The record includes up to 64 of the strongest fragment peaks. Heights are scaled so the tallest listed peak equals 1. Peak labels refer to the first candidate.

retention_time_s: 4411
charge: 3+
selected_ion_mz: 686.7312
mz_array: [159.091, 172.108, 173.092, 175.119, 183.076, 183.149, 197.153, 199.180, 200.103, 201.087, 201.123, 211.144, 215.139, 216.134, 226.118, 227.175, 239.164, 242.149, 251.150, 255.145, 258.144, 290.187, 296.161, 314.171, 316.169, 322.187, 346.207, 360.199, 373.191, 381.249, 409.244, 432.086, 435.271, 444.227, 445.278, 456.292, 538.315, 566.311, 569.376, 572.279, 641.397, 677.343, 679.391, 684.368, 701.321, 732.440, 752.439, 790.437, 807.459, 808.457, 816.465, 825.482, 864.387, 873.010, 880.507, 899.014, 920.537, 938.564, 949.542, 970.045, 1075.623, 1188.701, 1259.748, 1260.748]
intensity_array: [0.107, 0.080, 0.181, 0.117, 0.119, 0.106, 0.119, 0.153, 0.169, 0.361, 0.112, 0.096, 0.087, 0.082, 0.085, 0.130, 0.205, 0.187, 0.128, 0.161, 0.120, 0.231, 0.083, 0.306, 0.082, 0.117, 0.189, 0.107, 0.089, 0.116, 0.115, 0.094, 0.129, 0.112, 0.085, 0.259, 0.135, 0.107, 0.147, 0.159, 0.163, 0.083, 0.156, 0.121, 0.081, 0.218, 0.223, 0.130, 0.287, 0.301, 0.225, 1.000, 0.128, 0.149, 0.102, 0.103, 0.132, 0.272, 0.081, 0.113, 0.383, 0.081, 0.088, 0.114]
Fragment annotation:
y3 +AQK	346.207
y4 +V	445.278
y6 +PV	641.397
y8 +PS	825.482
y9 +L	938.564
y10 +H	1075.623
y10^2+	538.315
y11 +I	1188.701
y12 +A	1259.748
y14^2+ +MI	752.439
y15^2+ +Q	816.465
y16^2+ +L	873.010
b2 +EA	201.087
b3 +L	314.171
b15^2+	807.459
y2-NH3	258.144
y8-NH3	808.457
y17-H2O^2+	920.537
b2-H2O	183.076
b3-H2O	296.161
b4-H2O	409.244
a2	173.092
internal-AQ-CO	172.108
internal-LP-CO	183.149
internal-LL-CO	199.180
internal-AQ	200.103
internal-LP	211.144
internal-LL	227.175
internal-LQ	242.149
internal-IH	251.150
internal-MIA	316.169
internal-AIH	322.187
internal-LQM	373.191
internal-IAIH	435.271
internal-QMIA	444.227
y12 iso1	1260.748
Best match: EALLQMIAIHLPSPVVAQK [confident]
Calculated monoisotopic mass: 2057.1707 Da
Share of listed intensity explained: 65%
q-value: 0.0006
Source protein: Eukaryotic translation elongation factor 2 (eEF2, P13060)
Location: 334-352
Taxon: Drosophila melanogaster
Measured neutral mass: 2057.172 Da
Termini: one end was not made by the enzyme
Order not shown by the fragments: E1-A2, M6-I7, P12-S13, P14-V15, A17-K19

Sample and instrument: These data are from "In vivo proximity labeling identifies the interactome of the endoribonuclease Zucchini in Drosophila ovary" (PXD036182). Sample source (organism): Drosophila melanogaster. Protein digestion was performed with trypsin. How were the spectra acquired? On Orbitrap Eclipse, using HCD.